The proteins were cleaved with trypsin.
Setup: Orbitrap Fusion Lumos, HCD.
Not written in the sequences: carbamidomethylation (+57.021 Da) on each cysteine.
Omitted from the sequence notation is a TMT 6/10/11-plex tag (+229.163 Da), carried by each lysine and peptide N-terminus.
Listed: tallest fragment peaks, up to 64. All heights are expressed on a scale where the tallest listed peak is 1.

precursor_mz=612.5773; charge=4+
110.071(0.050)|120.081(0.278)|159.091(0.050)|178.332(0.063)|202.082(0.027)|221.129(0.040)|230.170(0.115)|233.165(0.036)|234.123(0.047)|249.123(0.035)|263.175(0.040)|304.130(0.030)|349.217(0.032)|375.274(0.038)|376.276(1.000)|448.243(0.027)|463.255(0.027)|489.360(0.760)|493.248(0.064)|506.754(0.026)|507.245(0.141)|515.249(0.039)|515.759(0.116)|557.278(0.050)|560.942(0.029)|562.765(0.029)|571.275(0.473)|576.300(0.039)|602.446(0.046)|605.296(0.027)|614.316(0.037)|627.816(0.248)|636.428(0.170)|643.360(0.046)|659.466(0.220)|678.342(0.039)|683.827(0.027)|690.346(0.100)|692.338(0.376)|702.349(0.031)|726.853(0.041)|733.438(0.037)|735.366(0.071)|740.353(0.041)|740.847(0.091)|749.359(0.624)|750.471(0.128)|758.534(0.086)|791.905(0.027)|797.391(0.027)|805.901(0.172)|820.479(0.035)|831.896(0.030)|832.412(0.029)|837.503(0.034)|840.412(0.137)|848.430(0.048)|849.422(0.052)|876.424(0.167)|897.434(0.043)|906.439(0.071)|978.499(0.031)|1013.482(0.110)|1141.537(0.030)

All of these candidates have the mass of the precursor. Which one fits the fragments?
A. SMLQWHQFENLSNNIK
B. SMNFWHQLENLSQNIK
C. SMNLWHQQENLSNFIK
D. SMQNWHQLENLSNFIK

The answer is D.

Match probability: 99%
Peaks accounted for: 376.276: y1 | 489.360: y2 | 636.428: y3 | 750.471: y4 | 837.503: y5 | 448.243: b2 | 576.300: b3 | 690.346: b4 | 876.424: b5 | 1013.482: b6 | 507.245: b6^2 | 1141.537: b7 | 571.275: b7^2 | 627.816: b8^2 | 692.338: b9^2 | 749.359: b10^2 | 805.901: b11^2 | 849.422: b12^2 | 906.439: b13^2 | 733.438: y4-NH3 | 820.479: y5-NH3 | 562.765: b7-NH3^2 | 683.827: b9-NH3^2 | 740.353: b10-H2O^2 | 740.847: b10-NH3^2 | 797.391: b11-NH3^2 | 840.412: b12-H2O^2 | 897.434: b13-H2O^2 | 848.430: a5 | 202.082: internal-SN | 110.071: immonium H | 120.081: immonium F | 159.091: immonium W | 230.170: tag ion